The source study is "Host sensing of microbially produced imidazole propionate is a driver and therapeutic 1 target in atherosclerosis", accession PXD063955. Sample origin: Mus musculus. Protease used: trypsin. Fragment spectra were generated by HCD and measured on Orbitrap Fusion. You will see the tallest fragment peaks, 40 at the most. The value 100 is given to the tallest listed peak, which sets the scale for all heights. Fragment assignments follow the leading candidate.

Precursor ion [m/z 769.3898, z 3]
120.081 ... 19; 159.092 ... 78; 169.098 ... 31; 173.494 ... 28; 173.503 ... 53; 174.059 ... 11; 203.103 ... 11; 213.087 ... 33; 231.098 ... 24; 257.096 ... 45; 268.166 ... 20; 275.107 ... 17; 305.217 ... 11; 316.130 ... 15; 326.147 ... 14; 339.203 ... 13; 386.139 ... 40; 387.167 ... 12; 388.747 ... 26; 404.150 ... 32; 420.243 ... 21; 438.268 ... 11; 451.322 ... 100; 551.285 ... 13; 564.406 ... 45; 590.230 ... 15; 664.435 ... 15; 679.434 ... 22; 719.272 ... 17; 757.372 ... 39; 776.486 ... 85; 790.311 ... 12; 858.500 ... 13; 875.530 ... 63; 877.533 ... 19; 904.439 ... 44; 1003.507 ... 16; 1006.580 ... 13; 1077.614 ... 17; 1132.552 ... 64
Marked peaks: immonium W at 159.092, internal PA at 169.098, b1 at 174.059, internal TE-CO at 203.103, internal PD at 213.087, internal TE at 231.098, b2-H2O at 257.096, internal PAV at 268.166, b2 at 275.107, whole tag at 305.217, internal EW at 316.130, internal PAVA at 339.203, b3-H2O at 386.139, internal WEA at 387.167, y4(2+) at 388.747, b3 at 404.150, y1 at 451.322, y2 at 564.406, b4 at 590.230, y3 at 679.434, b5 at 719.272, y4 at 776.486, b6 at 790.311, y5 at 877.533, y6 at 1006.580, y7 at 1077.614
Candidate peptides:
* [Acetyl]-MTEWEAATPAVAETPDIK[TMTpro] (very high)
Modified residues: acetylation on the N-terminus and a TMTpro tag on K18
Molecular formula: C96[13C]7H161N21[15N]2O34S
Theoretical neutral mass: 2305.1473 Da
Error: +0.1 ppm
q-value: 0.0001
From protein: Small ribosomal subunit protein uS7 (Rps5, P97461)
Residues: 1-18
Measured neutral mass: 2305.148 Da
Order not shown by the fragments: A7-V11